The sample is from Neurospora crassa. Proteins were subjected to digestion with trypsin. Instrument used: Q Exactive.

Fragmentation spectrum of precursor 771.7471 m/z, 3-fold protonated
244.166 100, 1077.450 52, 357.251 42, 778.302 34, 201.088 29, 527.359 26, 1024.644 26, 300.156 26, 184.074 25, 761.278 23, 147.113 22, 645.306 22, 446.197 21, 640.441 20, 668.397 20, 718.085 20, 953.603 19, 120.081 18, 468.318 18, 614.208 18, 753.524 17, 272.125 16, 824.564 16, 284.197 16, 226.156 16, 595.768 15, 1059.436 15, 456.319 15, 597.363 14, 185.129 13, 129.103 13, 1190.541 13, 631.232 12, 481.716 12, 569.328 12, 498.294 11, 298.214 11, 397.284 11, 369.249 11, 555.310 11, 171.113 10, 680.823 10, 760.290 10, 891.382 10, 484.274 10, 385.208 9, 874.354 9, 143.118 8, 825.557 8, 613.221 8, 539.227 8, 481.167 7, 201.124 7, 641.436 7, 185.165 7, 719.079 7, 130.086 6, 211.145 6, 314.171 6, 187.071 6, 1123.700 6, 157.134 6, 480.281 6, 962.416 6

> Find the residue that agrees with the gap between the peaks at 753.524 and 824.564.
The two peaks differ by 71.040; this matches alanine (A), residue mass 71.037.

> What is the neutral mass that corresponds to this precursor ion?
2312.219 Da, calculated as (m/z − 1.00728) × 3.

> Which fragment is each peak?
120.081 immonium F
129.103 y1-H2O
130.086 y1-NH3
143.118 internal VA-CO
147.113 y1
157.134 internal LA-CO
171.113 internal VA
185.129 internal LA
187.071 internal AD
201.088 internal AE
211.145 internal LP
226.156 y2-H2O
244.166 y2
272.125 internal AEA
284.197 internal LVA
298.214 internal AIL
300.156 internal LAD
314.171 internal EAI
357.251 y3
369.249 internal AILA
385.208 internal AEAI
397.284 internal ILAV
456.319 y4
527.359 y5
613.221 b6-H2O
614.208 b6-NH3
631.232 b6
640.441 y6
753.524 y7
760.290 b7-H2O
761.278 b7-NH3
778.302 b7
824.564 y8
874.354 b8-NH3
891.382 b8
953.603 y9
962.416 b9
1024.644 y10
1059.436 b10-H2O
1077.450 b10
1123.700 y11
1190.541 b11

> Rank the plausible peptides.
QNGSEDFLADLVAEAILAVLPK, probability 99%

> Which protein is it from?
T-complex protein 1 subunit theta (NCU07567, Q7S1Y6), residues 171 to 192.

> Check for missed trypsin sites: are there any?
Count: 0.

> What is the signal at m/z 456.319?
m/z 456.319 is y4: the last 4 residues (VLPK), charge 1+.

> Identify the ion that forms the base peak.
The signal at m/z 244.166 is annotated y2: the last 2 residues (PK), charge 1+.